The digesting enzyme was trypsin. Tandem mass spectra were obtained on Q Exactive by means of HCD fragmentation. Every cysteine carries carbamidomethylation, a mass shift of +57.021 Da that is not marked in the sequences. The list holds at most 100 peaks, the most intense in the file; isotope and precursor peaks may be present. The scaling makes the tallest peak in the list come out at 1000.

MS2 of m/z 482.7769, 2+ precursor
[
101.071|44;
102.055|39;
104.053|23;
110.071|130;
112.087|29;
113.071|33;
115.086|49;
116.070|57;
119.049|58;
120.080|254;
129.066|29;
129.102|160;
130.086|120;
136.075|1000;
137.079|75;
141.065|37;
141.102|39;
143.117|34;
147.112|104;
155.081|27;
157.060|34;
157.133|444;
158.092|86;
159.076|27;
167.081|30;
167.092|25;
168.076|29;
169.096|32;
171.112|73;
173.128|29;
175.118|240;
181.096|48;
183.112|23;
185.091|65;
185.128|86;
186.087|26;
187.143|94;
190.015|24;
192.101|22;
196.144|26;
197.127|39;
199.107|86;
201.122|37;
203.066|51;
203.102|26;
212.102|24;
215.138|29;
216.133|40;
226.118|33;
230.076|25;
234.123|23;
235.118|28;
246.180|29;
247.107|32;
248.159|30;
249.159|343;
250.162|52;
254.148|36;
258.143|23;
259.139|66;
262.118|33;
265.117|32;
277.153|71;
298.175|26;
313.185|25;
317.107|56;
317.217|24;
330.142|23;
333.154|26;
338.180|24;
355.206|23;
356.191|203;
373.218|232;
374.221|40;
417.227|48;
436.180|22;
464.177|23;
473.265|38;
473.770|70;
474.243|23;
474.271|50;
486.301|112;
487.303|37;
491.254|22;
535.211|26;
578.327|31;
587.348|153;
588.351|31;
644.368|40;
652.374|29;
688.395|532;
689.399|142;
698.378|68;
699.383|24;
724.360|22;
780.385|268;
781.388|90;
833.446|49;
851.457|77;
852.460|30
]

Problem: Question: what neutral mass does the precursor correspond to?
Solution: First m/z − 1.00728, then × 2: 963.539 Da.

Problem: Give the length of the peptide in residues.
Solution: Residues: 8.

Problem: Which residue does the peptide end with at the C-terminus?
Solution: Arginine, written R.

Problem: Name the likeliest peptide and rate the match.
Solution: LYTTLPTR
Match confidence: confident

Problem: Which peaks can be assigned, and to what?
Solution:
- 175.118: y1
- 373.218: y3
- 486.301: y4
- 587.348: y5
- 688.395: y6
- 851.457: y7
- 277.153: b2
- 158.092: y1-NH3
- 259.139: y2-NH3
- 355.206: y3-H2O
- 356.191: y3-NH3
- 833.446: y7-H2O
- 417.227: y7-H2O++
- 249.159: a2
- 473.770: parent-H2O++
- 171.112: internal PT-CO
- 181.096: internal PT-H2O
- 185.091: internal TT-H2O
- 187.143: internal TL-CO
- 197.127: internal TL-H2O
- 199.107: internal PT
- 203.102: internal TT
- 215.138: internal TL
- 247.107: internal YT-H2O
- 265.117: internal YT
- 112.087: immonium R-NH3
- 136.075: immonium Y
- 137.079: immonium Y isotope
- 250.162: a2 isotope
- 374.221: y3 isotope
- 474.271: parent-H2O++ isotope
- 487.303: y4 isotope
- 588.351: y5 isotope
- 689.399: y6 isotope
- 852.460: y7 isotope

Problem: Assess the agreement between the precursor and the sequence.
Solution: The m/z should be 482.7767 in theory, so the error is +0.3 ppm.

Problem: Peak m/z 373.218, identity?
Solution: That peak, m/z 373.218, is y3: the last 3 residues (PTR), charge 1+.

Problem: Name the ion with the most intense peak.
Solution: The peak at m/z 136.075 belongs to immonium Y, i.e. the immonium ion of tyrosine.